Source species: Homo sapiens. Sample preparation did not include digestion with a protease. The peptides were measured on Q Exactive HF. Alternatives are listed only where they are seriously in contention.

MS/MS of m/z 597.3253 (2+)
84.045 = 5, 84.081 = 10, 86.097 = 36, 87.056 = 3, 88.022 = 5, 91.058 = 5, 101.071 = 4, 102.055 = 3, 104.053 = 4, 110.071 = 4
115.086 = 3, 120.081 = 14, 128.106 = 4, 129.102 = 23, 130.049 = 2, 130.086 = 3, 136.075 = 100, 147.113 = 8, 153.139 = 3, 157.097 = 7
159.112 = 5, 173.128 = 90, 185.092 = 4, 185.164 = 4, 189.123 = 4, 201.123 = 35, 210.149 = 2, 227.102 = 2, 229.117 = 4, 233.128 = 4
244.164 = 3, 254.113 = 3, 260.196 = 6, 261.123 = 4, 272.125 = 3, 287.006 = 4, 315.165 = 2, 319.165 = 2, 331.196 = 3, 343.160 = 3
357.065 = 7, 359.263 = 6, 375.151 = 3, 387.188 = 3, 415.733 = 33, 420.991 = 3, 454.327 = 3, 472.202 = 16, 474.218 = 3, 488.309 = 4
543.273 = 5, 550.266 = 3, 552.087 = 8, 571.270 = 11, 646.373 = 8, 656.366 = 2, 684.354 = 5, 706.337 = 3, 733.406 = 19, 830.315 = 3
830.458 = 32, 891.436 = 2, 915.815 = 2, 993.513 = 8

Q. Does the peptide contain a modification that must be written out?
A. No modifications to list.

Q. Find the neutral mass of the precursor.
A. 1192.636 Da. Working: subtract the proton mass 1.00728 from the m/z, then multiply by 2.

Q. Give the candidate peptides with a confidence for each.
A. SIYPSSAEVLK
Match confidence: very strong, 99%
Lower-ranked matches: none

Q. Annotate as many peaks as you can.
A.
- 147.113: y1
- 260.196: y2
- 359.263: y3
- 488.309: y4
- 646.373: y6
- 733.406: y7
- 830.458: y8
- 415.733: y8^2+
- 993.513: y9
- 201.123: b2
- 706.337: b7
- 129.102: y1-H2O
- 130.086: y1-NH3
- 173.128: a2
- 157.097: internal-PS-CO
- 185.092: internal-PS
- 229.117: internal-EV
- 233.128: internal-YP-CO
- 254.113: internal-PSS-H2O
- 261.123: internal-YP
- 272.125: internal-PSS
- 343.160: internal-PSSA
- 375.151: internal-SSAE
- 387.188: internal-SAEV
- 472.202: internal-PSSAE
- 571.270: internal-PSSAEV
- 84.045: Imm-E-H2O
- 84.081: Imm-K-NH3
- 86.097: Imm-L/I
- 102.055: Imm-E
- 136.075: Imm-Y